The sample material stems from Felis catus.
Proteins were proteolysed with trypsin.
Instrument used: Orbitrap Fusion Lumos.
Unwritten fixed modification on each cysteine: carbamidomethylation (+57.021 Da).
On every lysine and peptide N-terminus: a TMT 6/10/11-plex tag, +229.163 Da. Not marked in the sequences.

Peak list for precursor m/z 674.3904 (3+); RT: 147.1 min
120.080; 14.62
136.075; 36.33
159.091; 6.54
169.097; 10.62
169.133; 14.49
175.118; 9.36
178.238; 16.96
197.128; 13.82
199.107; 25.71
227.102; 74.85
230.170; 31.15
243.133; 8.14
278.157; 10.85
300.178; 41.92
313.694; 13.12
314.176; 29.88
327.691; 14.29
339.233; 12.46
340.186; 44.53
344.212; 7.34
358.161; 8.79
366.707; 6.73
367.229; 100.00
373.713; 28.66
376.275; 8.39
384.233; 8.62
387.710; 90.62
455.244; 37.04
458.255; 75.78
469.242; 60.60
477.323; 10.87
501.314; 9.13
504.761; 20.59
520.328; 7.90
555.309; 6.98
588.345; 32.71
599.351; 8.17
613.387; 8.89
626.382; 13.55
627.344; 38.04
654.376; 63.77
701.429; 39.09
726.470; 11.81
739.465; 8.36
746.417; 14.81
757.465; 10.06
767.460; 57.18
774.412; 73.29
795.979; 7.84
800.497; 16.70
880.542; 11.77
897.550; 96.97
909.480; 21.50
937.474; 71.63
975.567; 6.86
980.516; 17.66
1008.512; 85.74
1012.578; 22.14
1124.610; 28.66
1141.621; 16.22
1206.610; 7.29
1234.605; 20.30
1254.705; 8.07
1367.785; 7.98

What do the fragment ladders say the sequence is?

The neutral mass calculated from the precursor m/z 674.3904 and charge 3+ is 2020.149 Da.

Reading the y ions from the C-terminus, with water plus a proton (19.018) as the start:
y1 175.118: +156.100 = R
y(n) 501.314: +326.196 = residues not identified by this step
y(n) 588.345: +87.031 = S
y(n) 701.429: +113.084 = L/I
y(n) 800.497: +99.068 = V
y(n) 897.550: +97.053 = P
y(n) 1012.578: +115.028 = D
y(n) 1141.621: +129.043 = E
y(n) 1254.705: +113.084 = L/I
y(n) 1367.785: +113.080 = L/I
Taking the last y ion from MH+ leaves 653.37 = residues not identified by this step

b-ion ladder, read starting at the N-terminus, from a single proton (1.007):
b1 344.212: +343.205 = N with the terminal +229.16
b2 458.255: +114.043 = N
b3 555.309: +97.054 = P
b4 654.376: +99.067 = V
b5 767.460: +113.084 = L/I
b6 880.542: +113.082 = L/I
b8 1124.610: +244.068 = a mass that would fit D + E

Reading, N- to C-terminus: NNPVLLEDPVLS[326.196]R (unresolved stretches are given as masses). Any L could be I.

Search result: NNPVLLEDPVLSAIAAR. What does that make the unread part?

AIAA accounts for the 326.196 gap (calc. 326.195).
Calculated mass 2020.152 Da; observed 2020.149 Da.

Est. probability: 99%
Interpreted peaks: 897.550 is y9; 458.255 is b2; 654.376 is b4; 767.460 is b5; 701.429 is y7; 588.345 is y6; 230.170 is intact tag; 1124.610 is b8; 1012.578 is y10; 800.497 is y8; 1141.621 is y11; 626.382 is a4; 880.542 is b6; 175.118 is y1; 501.314 is y5; 358.161 is int LED; 739.465 is a5; 1254.705 is y12; 1367.785 is y13; 344.212 is b1; 555.309 is b3